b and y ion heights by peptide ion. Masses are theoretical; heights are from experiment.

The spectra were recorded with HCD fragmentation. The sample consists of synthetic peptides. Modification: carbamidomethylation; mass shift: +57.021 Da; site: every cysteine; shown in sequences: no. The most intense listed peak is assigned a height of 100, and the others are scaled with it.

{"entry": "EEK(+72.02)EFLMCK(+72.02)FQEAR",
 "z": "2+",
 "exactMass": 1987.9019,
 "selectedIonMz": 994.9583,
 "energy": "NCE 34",
 "msms": [[850.442, 22, "y(6)"], [650.326, 20, "y(5)"], [627.802, 90, "y(9)^2+"], [505.740, 17, "y(7)^2+"], [459.209, 22, "b(3)"], [246.156, 25, "y(2)"], [175.119, 100, "y(1)"]]}

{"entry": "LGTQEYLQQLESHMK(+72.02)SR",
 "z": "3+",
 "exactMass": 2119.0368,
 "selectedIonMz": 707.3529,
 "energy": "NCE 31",
 "msms": [[1390.685, 1, "b(12)"], [1315.642, 31, "y(10)"], [1187.584, 37, "y(9)"], [1174.610, 3, "b(10)"], [1061.526, 5, "b(9)"], [1059.525, 33, "y(8)"], [1003.984, 12, "y(16)^2+"], [975.473, 11, "y(15)^2+"], [946.441, 65, "y(7)"], [933.468, 2, "b(8)"], [924.949, 16, "y(14)^2+"], [860.920, 35, "y(13)^2+"], [817.398, 100, "y(6)"], [796.398, 97, "y(12)^2+"], [730.366, 46, "y(5)"], [714.867, 54, "y(11)^2+"], [692.325, 5, "b(6)"], [658.325, 42, "y(10)^2+"], [594.296, 40, "y(9)^2+"], [593.308, 30, "y(4)"], [530.266, 32, "y(8)^2+"], [473.724, 9, "y(7)^2+"], [462.267, 26, "y(3)"], [409.203, 25, "y(6)^2+"], [400.219, 5, "b(4)"], [365.687, 20, "y(5)^2+"], [297.157, 1, "y(4)^2+"], [272.160, 27, "b(3)"], [262.151, 27, "y(2)"], [175.119, 82, "y(1)"], [171.113, 46, "b(2)"]]}

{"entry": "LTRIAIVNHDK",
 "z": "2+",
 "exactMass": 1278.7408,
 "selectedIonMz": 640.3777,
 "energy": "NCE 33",
 "msms": [[767.514, 69, "b(7)"], [668.445, 100, "b(6)"], [612.310, 22, "y(5)"], [555.361, 58, "b(5)"], [513.242, 50, "y(4)"], [484.324, 28, "b(4)"], [455.261, 7, "y(8)^2+"], [215.139, 11, "b(2)"], [147.113, 24, "y(1)"]]}

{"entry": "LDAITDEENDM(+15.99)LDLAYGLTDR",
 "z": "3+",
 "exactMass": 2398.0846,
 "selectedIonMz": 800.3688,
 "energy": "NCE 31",
 "msms": [[1283.630, 18, "y(11)"], [1263.505, 1, "b(11)"], [1143.508, 6, "y(20)^2+"], [1116.469, 15, "b(10)"], [1085.994, 5, "y(19)^2+"], [1023.511, 13, "y(9)"], [908.484, 25, "y(8)"], [887.399, 2, "b(8)"], [795.400, 67, "y(7)"], [758.357, 19, "b(7)"], [724.362, 54, "y(6)"], [642.319, 27, "y(11)^2+"], [629.314, 28, "b(6)"], [561.299, 100, "y(5)"], [504.278, 7, "y(4)"], [413.239, 18, "b(4)"], [391.194, 45, "y(3)"], [362.685, 2, "y(6)^2+"], [300.155, 74, "b(3)"], [290.146, 23, "y(2)"], [229.118, 90, "b(2)"], [175.119, 92, "y(1)"]]}

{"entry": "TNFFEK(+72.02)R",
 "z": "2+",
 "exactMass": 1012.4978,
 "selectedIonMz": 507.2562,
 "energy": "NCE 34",
 "msms": [[912.457, 9, "y(6)"], [798.414, 100, "y(5)"], [651.346, 75, "y(4)"], [504.278, 59, "y(3)"], [399.711, 2, "y(5)^2+"], [375.235, 47, "y(2)"], [363.166, 7, "b(3)"], [326.177, 1, "y(4)^2+"], [216.098, 60, "b(2)"], [175.119, 51, "y(1)"]]}

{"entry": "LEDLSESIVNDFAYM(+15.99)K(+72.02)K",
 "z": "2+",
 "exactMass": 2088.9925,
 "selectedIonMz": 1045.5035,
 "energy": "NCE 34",
 "msms": [[1619.762, 7, "y(13)"], [1532.730, 4, "y(12)"], [1403.688, 9, "y(11)"], [1316.656, 6, "y(10)"], [1203.571, 21, "y(9)"], [1104.503, 20, "y(8)"], [990.460, 9, "y(7)"], [875.433, 13, "y(6)"], [774.352, 3, "b(7)"], [728.365, 16, "y(5)"], [657.328, 26, "y(4)"], [558.277, 3, "b(5)"], [494.264, 32, "y(3)"], [471.245, 6, "b(4)"], [358.161, 100, "b(3)"], [347.229, 32, "y(2)"], [243.134, 38, "b(2)"], [147.113, 8, "y(1)"]]}

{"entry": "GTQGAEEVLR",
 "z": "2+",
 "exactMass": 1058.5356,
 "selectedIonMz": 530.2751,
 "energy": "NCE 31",
 "msms": [[901.474, 18, "y(8)"], [773.415, 75, "y(7)"], [772.347, 1, "b(8)"], [716.394, 15, "y(6)"], [645.357, 24, "y(5)"], [516.314, 22, "y(4)"], [501.764, 2, "y(9)^2+"], [451.241, 4, "y(8)^2+"], [415.194, 3, "b(5)"], [387.271, 17, "y(3)"], [358.701, 1, "y(6)^2+"], [344.156, 3, "b(4)"], [288.203, 26, "y(2)"], [287.135, 1, "b(3)"], [175.119, 100, "y(1)"], [159.076, 29, "b(2)"]]}

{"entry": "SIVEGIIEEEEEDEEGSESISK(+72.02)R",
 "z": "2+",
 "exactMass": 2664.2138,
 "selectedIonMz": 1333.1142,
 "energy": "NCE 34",
 "msms": [[1953.804, 40, "y(16)"], [1824.762, 18, "y(15)"], [1695.719, 39, "y(14)"], [1566.677, 41, "y(13)"], [1437.634, 34, "y(12)"], [1308.591, 58, "y(11)"], [1193.564, 67, "y(10)"], [1064.522, 61, "y(9)"], [935.479, 87, "y(8)"], [878.458, 27, "y(7)"], [791.426, 20, "y(6)"], [662.383, 72, "y(5)"], [599.340, 47, "b(6)"], [575.351, 18, "y(4)"], [486.256, 69, "b(5)"], [462.267, 100, "y(3)"], [429.234, 24, "b(4)"], [375.235, 13, "y(2)"], [300.192, 26, "b(3)"], [201.123, 49, "b(2)"], [175.119, 57, "y(1)"]]}

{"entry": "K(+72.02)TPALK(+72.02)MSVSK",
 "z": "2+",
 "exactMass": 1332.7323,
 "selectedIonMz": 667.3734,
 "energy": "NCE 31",
 "msms": [[1133.623, 3, "y(10)"], [1032.576, 100, "y(9)"], [935.523, 7, "y(8)"], [914.502, 1, "b(7)"], [864.486, 12, "y(7)"], [783.461, 1, "b(6)"], [751.402, 11, "y(6)"], [583.345, 4, "b(5)"], [567.315, 3, "y(10)^2+"], [551.286, 13, "y(5)"], [516.792, 88, "y(9)^2+"], [470.261, 3, "b(4)"], [420.245, 11, "y(4)"], [392.234, 1, "b(6)^2+"], [333.213, 3, "y(3)"], [302.171, 40, "b(2)"], [276.147, 1, "y(5)^2+"], [234.145, 13, "y(2)"], [147.113, 13, "y(1)"]]}

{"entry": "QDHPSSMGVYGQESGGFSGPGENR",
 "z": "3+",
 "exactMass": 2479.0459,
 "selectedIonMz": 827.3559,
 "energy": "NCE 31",
 "msms": [[1541.661, 3, "y(15)"], [1416.585, 5, "b(13)"], [1378.598, 12, "y(14)"], [1321.577, 2, "y(13)"], [1287.542, 7, "b(12)"], [1193.518, 35, "y(12)"], [1176.501, 8, "y(23)^2+"], [1159.484, 13, "b(11)"], [1153.474, 1, "b(23)^2+"], [1102.462, 31, "b(10)"], [1064.476, 76, "y(11)"], [1050.458, 2, "y(21)^2+"], [977.444, 64, "y(10)"], [954.894, 2, "b(19)^2+"], [939.399, 67, "b(9)"], [920.422, 39, "y(9)"], [863.401, 29, "y(8)"], [849.379, 1, "y(17)^2+"], [840.331, 31, "b(8)"], [820.869, 1, "y(16)^2+"], [809.334, 1, "b(16)^2+"], [783.309, 11, "b(7)"], [780.823, 2, "b(15)^2+"], [771.334, 2, "y(15)^2+"], [752.312, 5, "b(14)^2+"], [716.332, 100, "y(7)"], [708.796, 7, "b(13)^2+"], [689.803, 3, "y(14)^2+"], [661.292, 2, "y(13)^2+"], [652.269, 11, "b(6)"], [644.275, 8, "b(12)^2+"], [629.300, 85, "y(6)"], [597.263, 3, "y(12)^2+"], [580.245, 10, "b(11)^2+"], [572.279, 40, "y(5)"], [565.237, 4, "b(5)"], [551.735, 9, "b(10)^2+"], [532.741, 1, "y(11)^2+"], [475.226, 8, "y(4)"], [470.203, 14, "b(9)^2+"], [460.715, 2, "y(9)^2+"], [432.204, 11, "y(8)^2+"], [420.669, 5, "b(8)^2+"], [418.204, 7, "y(3)"], [392.158, 2, "b(7)^2+"], [381.152, 17, "b(3)"], [358.670, 2, "y(7)^2+"], [315.154, 5, "y(6)^2+"], [289.162, 37, "y(2)"], [286.643, 21, "y(5)^2+"], [244.093, 1, "b(2)"], [238.117, 18, "y(4)^2+"], [175.119, 16, "y(1)"]]}